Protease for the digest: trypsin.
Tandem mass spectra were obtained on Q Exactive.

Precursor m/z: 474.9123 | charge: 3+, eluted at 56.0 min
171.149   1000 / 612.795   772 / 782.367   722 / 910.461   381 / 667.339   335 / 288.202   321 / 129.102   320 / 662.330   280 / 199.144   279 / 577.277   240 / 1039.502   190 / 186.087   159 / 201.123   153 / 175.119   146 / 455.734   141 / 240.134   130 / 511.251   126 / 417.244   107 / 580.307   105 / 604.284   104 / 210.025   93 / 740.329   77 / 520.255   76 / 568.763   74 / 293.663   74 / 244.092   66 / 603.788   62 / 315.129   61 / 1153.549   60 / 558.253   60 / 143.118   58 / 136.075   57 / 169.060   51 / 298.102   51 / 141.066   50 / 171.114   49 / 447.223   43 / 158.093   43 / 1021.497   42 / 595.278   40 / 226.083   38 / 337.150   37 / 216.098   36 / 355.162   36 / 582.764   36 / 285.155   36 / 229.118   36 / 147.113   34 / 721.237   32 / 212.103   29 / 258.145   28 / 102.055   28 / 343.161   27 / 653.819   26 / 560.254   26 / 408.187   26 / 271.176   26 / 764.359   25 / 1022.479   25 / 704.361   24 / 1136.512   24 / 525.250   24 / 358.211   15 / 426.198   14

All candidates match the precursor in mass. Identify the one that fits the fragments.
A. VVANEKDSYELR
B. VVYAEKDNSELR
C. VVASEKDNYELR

Choice A (VVANEKDSYELR). Matched b and y ions stand at 15 for A, 6 for B and 9 for C.

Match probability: 99%
Assignments:
a2: 171.149
y10++: 612.795
y6: 782.367
y7: 910.461
y5: 667.339
y2: 288.202
y11++: 662.330
b2: 199.144
y9++: 577.277
y8: 1039.502
int. AN: 186.087
y1: 175.119
y7++: 455.734
int. EK-H2O: 240.134
y8-H2O++: 511.251
y3: 417.244
y4: 580.307
y10-NH3++: 604.284
y8++: 520.255
y9-NH3++: 568.763
int. NE: 244.092
y10-H2O++: 603.788
int. ANE: 315.129
y9: 1153.549
int. VA-CO: 143.118
Imm-Y: 136.075
int. VA: 171.114
y7-NH3++: 447.223
y1-NH3: 158.093
y8-H2O: 1021.497
int. NE-H2O: 226.083
int. NE-CO: 216.098
int. VAN: 285.155
int. EK: 258.145
Imm-E: 102.055
y11-NH3++: 653.819
y2-NH3: 271.176
y6-H2O: 764.359
y8-NH3: 1022.479
y9-NH3: 1136.512